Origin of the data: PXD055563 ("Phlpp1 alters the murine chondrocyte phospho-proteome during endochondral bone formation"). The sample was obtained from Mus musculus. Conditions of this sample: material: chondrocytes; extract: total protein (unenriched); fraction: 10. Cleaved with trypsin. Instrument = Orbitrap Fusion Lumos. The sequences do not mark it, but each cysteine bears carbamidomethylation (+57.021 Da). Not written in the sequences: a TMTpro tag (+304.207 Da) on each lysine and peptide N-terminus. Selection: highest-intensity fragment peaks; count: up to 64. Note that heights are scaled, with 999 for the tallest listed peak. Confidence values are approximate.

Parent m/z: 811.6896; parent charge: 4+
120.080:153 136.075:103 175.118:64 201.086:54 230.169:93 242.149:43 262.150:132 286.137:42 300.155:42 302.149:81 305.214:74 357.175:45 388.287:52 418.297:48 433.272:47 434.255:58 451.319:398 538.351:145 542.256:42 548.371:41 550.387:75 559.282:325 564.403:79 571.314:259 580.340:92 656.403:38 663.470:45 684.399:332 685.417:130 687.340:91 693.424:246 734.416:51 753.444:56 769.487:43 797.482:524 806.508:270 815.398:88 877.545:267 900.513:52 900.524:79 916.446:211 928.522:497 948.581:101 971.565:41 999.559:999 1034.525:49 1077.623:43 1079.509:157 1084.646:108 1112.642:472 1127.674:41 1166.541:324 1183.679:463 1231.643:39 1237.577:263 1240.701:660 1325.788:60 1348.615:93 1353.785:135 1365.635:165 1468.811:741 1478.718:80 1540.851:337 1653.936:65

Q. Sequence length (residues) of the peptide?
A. 27 residues in total.

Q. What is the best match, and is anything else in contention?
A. EHLLMALAGIDALLIQASYTQQPAESR
How sure: 99%

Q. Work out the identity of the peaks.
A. 175.118 is y1 | 262.150 is y2 | 559.282 is y5 | 687.340 is y6 | 815.398 is y7 | 916.446 is y8 | 1079.509 is y9 | 1166.541 is y10 | 1237.577 is y11 | 1365.635 is y12 | 1478.718 is y13 | 434.255 is b1 | 571.314 is b2 | 684.399 is b3 | 797.482 is b4 | 928.522 is b5 | 999.559 is b6 | 1112.642 is b7 | 1183.679 is b8 | 1240.701 is b9 | 1353.785 is b10 | 1468.811 is b11 | 542.256 is y5-NH3 | 1348.615 is y12-NH3 | 656.403 is a3 | 769.487 is a4 | 900.524 is a5 | 971.565 is a6 | 1084.646 is a7 | 1325.788 is a10 | 201.086 is int(AE) | 242.149 is int(IQ) | 286.137 is int(GID) | 300.155 is int(IDA) | 357.175 is int(AGID) | 136.075 is Imm-Y | 305.214 is whole tag